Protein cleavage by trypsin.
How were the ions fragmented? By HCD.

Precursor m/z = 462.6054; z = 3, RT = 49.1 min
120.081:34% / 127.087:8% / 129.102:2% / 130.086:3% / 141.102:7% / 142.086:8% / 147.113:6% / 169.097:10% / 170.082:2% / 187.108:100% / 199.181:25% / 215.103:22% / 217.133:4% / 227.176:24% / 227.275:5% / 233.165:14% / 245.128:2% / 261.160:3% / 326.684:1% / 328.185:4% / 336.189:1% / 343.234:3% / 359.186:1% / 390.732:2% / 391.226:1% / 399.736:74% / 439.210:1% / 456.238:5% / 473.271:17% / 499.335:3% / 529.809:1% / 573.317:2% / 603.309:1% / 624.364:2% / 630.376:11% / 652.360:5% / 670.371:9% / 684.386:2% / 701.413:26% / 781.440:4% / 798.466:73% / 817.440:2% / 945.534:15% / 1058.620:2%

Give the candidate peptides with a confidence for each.
DVILFPAMRPVK (0.99)

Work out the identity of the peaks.
120.081 (imm. F) | 129.102 (y1-H2O) | 130.086 (y1-NH3) | 141.102 (internal PA-CO) | 147.113 (y1) | 169.097 (internal PA) | 187.108 (a2) | 199.181 (internal IL-CO) | 215.103 (b2) | 217.133 (internal FP-CO) | 227.176 (internal IL) | 233.165 (internal LF-CO) | 245.128 (internal FP) | 261.160 (internal LF) | 328.185 (b3) | 343.234 (y3) | 359.186 (internal AMR) | 391.226 (y7-NH3^2) | 399.736 (y7^2) | 456.238 (internal PAMR) | 473.271 (y8^2) | 499.335 (y4) | 529.809 (y9^2) | 630.376 (y5) | 652.360 (internal PAMRPV) | 684.386 (y6-NH3) | 701.413 (y6) | 781.440 (y7-NH3) | 798.466 (y7) | 945.534 (y8) | 1058.620 (y9)

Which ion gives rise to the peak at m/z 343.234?
At m/z 343.234: y3, corresponding to the last 3 residues (PVK), charge 1+.

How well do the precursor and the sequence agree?
Compared with the calculated m/z (462.6040), the error amounts to +3.1 ppm.